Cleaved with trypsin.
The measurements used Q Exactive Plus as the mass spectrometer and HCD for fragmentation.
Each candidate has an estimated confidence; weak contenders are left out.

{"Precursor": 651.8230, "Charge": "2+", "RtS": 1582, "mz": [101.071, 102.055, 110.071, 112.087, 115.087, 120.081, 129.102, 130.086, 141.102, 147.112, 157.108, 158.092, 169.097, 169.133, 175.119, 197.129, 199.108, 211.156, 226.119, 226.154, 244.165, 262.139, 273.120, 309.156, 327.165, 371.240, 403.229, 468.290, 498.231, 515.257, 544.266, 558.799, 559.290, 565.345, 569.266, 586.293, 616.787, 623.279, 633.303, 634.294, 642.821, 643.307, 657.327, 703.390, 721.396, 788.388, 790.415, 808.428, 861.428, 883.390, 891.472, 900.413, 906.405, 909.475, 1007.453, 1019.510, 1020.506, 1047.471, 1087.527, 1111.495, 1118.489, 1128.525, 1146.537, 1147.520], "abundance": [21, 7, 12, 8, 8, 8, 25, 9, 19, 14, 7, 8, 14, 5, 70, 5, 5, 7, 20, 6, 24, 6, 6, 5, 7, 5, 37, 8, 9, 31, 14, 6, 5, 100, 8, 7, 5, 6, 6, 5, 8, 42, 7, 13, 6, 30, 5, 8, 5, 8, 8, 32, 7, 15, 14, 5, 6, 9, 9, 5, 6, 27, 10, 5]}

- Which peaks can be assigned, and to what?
  y1 = 175.119, y3 = 403.229, y7 = 788.388, y10 = 1047.471, y11 = 1146.537, b5 = 515.257, b6 = 586.293, b7 = 657.327, b9 = 900.413, b11 = 1128.525, y1-H2O = 157.108, y1-NH3 = 158.092, y2-NH3 = 273.120, b5-NH3 = 498.231, b6-NH3 = 569.266, b9-NH3 = 883.390, b11-NH3 = 1111.495, precursor-H2O 2+ = 642.821, precursor-NH3 2+ = 643.307, imm. Q = 101.071, imm. R-NH3 = 112.087

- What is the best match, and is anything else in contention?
  RVSGDAAQDLDR
Confidence in the match: 99%
Also possible: none

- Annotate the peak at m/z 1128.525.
  Ion b11 is the peak at m/z 1128.525: the first 11 residues (RVSGDAAQDLD), charge 1+.

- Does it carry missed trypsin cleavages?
  1 altogether: after R1.

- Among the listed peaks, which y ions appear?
  y1, y3, y7, y10 and y11.